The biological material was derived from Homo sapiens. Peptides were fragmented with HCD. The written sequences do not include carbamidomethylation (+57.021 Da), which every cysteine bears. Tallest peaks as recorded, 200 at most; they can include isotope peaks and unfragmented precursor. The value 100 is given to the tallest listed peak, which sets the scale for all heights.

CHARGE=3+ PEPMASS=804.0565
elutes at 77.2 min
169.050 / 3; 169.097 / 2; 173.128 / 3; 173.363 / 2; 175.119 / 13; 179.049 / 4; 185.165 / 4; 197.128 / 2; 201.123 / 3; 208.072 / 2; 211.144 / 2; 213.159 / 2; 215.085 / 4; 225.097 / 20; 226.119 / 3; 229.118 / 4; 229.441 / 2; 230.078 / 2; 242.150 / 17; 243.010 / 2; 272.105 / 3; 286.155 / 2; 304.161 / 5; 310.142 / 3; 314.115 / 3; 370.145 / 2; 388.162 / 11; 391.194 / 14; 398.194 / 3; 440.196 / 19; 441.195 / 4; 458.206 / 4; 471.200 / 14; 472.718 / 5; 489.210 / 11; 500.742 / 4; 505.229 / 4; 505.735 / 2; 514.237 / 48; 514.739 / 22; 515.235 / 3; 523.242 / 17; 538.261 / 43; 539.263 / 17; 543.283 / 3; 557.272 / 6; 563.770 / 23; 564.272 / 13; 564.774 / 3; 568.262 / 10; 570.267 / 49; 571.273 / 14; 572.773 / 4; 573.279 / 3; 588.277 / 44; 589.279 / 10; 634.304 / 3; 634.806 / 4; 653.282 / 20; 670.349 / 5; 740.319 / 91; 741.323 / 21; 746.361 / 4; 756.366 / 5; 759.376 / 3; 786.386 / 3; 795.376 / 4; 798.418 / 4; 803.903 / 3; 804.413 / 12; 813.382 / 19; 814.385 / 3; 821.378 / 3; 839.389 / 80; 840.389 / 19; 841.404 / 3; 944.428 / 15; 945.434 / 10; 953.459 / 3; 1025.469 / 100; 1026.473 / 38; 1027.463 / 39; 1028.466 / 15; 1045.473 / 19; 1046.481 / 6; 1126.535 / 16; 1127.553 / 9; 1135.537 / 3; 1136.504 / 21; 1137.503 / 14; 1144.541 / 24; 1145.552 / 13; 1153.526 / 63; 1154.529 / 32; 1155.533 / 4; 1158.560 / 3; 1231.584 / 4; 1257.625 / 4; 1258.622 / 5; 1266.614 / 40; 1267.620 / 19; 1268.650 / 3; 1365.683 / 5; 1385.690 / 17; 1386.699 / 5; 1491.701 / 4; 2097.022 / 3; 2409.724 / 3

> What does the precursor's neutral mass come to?
A neutral mass of 2409.148 Da follows from (m/z − 1.00728) × 3.

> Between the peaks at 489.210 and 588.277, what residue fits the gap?
It works out to 99.067, which fits valine (V) (residue mass 99.068).

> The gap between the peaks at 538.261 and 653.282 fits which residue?
They sit 115.021 apart, and that matches aspartate (D) (residue mass 115.027).

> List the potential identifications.
SHYTVPAGMTVIQWVSDFSER
Match confidence: very high

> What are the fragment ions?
{"169.097": "internal PA", "173.128": "internal TV-CO", "175.119": "y1", "185.165": "internal VI-CO", "197.128": "internal VP", "201.123": "internal TV", "213.159": "internal VI", "225.097": "b2", "226.119": "internal PAG", "242.150": "internal IQ", "286.155": "internal WV", "304.161": "y2", "388.162": "b3", "391.194": "y3", "398.194": "b8-H2O++", "458.206": "internal PAGMT", "471.200": "b4-H2O", "472.718": "b9++", "489.210": "b4", "514.237": "b10-H2O++", "514.739": "b10-H2O++ isotope", "523.242": "b10++", "538.261": "y4", "539.263": "y4 isotope", "557.272": "internal PAGMTV", "563.770": "b11-H2O++", "564.272": "b11-H2O++ isotope", "564.774": "b11-H2O++ 2nd isotope", "568.262": "y9-H2O++", "570.267": "b5-H2O", "571.273": "b5-H2O isotope", "572.773": "b11++", "573.279": "b11++ isotope", "588.277": "b5", "589.279": "b5 isotope", "653.282": "y5", "740.319": "y6", "741.323": "y6 isotope", "756.366": "b7", "786.386": "b14++", "795.376": "b8-H2O", "813.382": "b8", "814.385": "b8 isotope", "821.378": "y7-H2O", "839.389": "y7", "840.389": "y7 isotope", "944.428": "b9", "945.434": "b9 isotope", "1025.469": "y8", "1026.473": "y8 isotope", "1027.463": "b10-H2O", "1028.466": "b10-H2O isotope", "1045.473": "b10", "1046.481": "b10 isotope", "1126.535": "b11-H2O", "1136.504": "y9-NH3", "1137.503": "y9-NH3 isotope", "1144.541": "b11", "1145.552": "b11 isotope", "1153.526": "y9", "1154.529": "y9 isotope", "1155.533": "y9 2nd isotope", "1257.625": "b12", "1258.622": "b12 isotope", "1266.614": "y10", "1267.620": "y10 isotope", "1365.683": "y11", "1385.690": "b13", "1386.699": "b13 isotope"}